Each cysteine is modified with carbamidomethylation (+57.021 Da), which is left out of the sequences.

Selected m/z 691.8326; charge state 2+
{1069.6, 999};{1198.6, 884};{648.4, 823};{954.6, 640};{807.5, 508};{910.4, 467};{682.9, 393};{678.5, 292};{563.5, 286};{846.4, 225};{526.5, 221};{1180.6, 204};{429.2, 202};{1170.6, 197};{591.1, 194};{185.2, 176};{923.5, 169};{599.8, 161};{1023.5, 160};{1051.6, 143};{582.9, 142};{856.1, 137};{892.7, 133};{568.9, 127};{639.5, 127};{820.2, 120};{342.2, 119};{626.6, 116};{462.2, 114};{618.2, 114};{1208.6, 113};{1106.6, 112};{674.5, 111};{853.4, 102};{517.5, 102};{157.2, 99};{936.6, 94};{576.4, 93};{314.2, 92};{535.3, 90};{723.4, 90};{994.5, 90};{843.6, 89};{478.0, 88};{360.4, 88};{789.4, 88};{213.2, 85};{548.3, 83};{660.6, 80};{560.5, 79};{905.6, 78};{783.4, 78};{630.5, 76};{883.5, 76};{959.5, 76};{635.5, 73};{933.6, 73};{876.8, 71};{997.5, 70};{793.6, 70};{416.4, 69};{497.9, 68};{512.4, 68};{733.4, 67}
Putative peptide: SPEDFEDFKIR
P(correct): 0.99
Mods: none | Chemical formula: C62H91N15O21 | Mass error: -0.5 ppm | Intensity explained: 57% | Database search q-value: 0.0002 | Order not shown by the fragments: K9-I10
Ions assigned: 1069.6 y8 | 1198.6 y9 | 648.4 y10++ | 954.6 y7 | 807.5 y6 | 682.9 precursor-H2O++ | 678.5 y5 | 563.5 y4 | 1180.6 y9-H2O or a10 | 429.2 b4 | 185.2 b2 | 599.8 y9++ | 820.2 b7 | 1208.6 b10 | 157.2 a2 or y1-H2O | 936.6 y7-H2O | 576.4 b5 | 314.2 b3 | 535.3 y8++ | 478.0 y7++ | 548.3 a5 or b9++ | 416.4 y3

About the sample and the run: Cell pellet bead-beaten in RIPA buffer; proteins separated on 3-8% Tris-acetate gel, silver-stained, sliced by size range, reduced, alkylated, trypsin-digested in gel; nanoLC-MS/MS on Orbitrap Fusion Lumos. Sample conditions: run type: fraction series; organism: Candidatus Nanohaloarchaeum antarcticus with Halorubrum lacusprofundi (enrichment co-culture); material: cells (whole cell protein extract); extract: SDS-PAGE gel slice, in-gel trypsin digest; fraction: gel slice below 52 kDa. Protease: trypsin. Acquired on Orbitrap Fusion Lumos. The fragment scans are low resolution (about ±0.5 m/z).